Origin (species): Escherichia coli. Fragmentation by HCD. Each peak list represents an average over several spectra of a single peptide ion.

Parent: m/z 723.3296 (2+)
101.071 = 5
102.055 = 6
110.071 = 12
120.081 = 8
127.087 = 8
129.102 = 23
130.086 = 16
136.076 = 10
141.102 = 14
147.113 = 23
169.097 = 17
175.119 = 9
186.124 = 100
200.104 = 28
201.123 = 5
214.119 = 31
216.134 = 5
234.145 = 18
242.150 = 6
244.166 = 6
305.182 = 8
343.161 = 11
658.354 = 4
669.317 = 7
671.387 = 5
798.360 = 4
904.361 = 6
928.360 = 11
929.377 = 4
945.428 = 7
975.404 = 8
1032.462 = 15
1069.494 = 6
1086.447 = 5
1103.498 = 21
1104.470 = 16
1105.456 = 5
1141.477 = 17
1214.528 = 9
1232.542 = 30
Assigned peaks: 186.124: a2; 214.119: b2; 1232.542: y11; 147.113: y1; 129.102: y1-H2O; 1103.498: y10; 234.145: y2; 1141.477: b10; 130.086: y1-NH3; 1032.462: y9; 343.161: b3; 1214.528: y11-H2O; 120.081: imm(F); 305.182: y3; 669.317: y6; 945.428: y8; 102.055: imm(E); 216.134: y2-H2O; 798.360: y7
ID: NVEASFELNDASK, carrying a sodium ion in place of a proton (+21.982 Da) at an undetermined site (confident, 99%)
From protein: Nucleotide-binding protein YajQ (yajQ, P0A8E7)
Organism: Escherichia coli